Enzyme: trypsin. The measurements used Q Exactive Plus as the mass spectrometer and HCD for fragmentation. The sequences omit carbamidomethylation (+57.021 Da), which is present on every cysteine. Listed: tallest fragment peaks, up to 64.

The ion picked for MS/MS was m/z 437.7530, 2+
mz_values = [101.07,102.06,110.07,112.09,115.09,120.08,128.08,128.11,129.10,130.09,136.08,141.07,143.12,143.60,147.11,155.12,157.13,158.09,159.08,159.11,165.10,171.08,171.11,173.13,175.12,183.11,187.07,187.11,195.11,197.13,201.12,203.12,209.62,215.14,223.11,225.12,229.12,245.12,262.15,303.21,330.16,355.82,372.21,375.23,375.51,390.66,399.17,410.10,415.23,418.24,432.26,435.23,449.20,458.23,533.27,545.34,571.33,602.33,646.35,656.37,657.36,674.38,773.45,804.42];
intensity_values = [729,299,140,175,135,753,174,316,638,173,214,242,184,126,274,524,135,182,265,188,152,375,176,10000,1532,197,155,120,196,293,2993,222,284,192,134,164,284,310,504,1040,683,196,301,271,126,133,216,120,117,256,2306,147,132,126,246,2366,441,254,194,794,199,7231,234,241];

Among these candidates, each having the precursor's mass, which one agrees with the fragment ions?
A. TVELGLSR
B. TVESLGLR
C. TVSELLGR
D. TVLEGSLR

Answer: A
Series b and y, matched ions: 9 for A, 6 for B, 4 for C and 6 for D.

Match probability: 0.99
Peak labels: 102.06 = imm. E, 112.09 = imm. R-NH3, 143.12 = LG-CO internal, 158.09 = y1-NH3, 171.11 = LG internal, 173.13 = a2, 175.12 = y1, 183.11 = b2-H2O, 201.12 = b2, 229.12 = VE internal, 245.12 = y2-NH3, 262.15 = y2, 330.16 = b3, 375.23 = y3, 415.23 = y4-NH3, 432.26 = y4, 545.34 = y5, 656.37 = y6-H2O, 674.38 = y6, 773.45 = y7